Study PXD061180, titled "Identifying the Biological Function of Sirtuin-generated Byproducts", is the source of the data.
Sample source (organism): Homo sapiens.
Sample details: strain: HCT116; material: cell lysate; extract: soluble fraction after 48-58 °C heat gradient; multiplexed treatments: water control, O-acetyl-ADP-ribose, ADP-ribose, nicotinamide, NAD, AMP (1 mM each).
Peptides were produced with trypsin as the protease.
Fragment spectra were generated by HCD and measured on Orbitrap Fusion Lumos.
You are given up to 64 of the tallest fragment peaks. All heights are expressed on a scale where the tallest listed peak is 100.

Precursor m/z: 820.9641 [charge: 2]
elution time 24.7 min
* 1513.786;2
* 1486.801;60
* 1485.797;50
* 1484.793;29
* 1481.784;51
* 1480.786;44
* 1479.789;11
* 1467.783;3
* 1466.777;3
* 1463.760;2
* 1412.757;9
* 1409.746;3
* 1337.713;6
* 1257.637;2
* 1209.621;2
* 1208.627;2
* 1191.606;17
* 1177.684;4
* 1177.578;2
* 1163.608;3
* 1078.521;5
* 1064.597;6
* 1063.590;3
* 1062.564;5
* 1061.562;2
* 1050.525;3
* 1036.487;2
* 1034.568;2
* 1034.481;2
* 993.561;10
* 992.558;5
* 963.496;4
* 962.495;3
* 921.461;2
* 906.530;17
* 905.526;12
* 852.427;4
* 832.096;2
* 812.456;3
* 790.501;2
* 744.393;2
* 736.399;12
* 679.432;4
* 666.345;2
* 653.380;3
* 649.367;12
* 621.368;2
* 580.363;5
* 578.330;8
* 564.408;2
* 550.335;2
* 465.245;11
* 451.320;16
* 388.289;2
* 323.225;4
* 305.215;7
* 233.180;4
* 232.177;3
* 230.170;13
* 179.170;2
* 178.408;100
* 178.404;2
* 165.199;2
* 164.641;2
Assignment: [+304.2071]-C[+57.0215]LASPEVEK[+304.2071] (confidence 99%)
Calculated monoisotopic mass: 1639.9100 Da
Intensity explained: 18%
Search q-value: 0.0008
From protein: CWF19-like protein 1 (CWF19L1, Q69YN2)
Protein positions: 331-339
Protein's organism: Homo sapiens
Measured neutral mass: 1639.914 Da
Termini: one end was not made by the enzyme
Fragment assignments:
y1 +K[+304.2071] 451.320
y2 +E 580.363
y3 +V 679.432
y5 +PE 905.526
y6 +S 992.558
y7 +A 1063.590
b1 +[+304.2071]-C[+57.0215] 465.245
b2 +L 578.330
b3 +A 649.367
b4 +S 736.399
b6 +PE 962.495
b7 +V 1061.562
a2 550.335
a3 621.368
p-NH3^2+ 812.456
intact tag 305.215
b6 13C 963.496